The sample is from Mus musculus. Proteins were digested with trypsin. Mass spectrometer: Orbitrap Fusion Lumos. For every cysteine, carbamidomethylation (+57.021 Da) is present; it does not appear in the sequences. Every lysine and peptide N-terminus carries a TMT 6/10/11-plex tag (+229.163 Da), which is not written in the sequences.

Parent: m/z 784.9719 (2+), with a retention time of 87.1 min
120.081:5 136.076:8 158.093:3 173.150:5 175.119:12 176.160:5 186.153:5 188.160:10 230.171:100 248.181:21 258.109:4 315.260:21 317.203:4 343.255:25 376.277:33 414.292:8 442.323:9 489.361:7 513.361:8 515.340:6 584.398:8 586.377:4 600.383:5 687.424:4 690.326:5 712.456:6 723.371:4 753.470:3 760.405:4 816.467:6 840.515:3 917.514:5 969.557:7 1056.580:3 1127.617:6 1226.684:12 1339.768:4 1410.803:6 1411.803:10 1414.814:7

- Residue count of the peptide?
  12 residues in total.

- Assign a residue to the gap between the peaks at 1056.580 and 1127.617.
  The gap equals 71.037 and corresponds to alanine (A), which has a residue mass of 71.037.

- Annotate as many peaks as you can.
  175.119 (y1+ +R) | 600.383 (y5+) | 1056.580 (y9+) | 1127.617 (y10+ +A) | 1226.684 (y11+ +V) | 343.255 (b1+ +I) | 442.323 (b2+ +V) | 513.361 (b3+ +A) | 584.398 (b4+ +A) | 712.456 (b5+ +Q) | 840.515 (b6+ +Q) | 969.557 (b7+ +E) | 158.093 (y1-NH3+) | 315.260 (a1+) | 230.171 (tag ion)

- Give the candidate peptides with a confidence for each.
  IVAAQQELLAQR
Est. probability: 99%

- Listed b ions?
  b1, b2, b3, b4, b5, b6 and b7.

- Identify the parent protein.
  IQ motif and Sec7 domain 1 (Iqsec1, A0A1D5RM83), residues 21 to 32.

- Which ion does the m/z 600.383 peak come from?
  The peak at m/z 600.383 is y5+: the last 5 residues (LLAQR), charge 1+.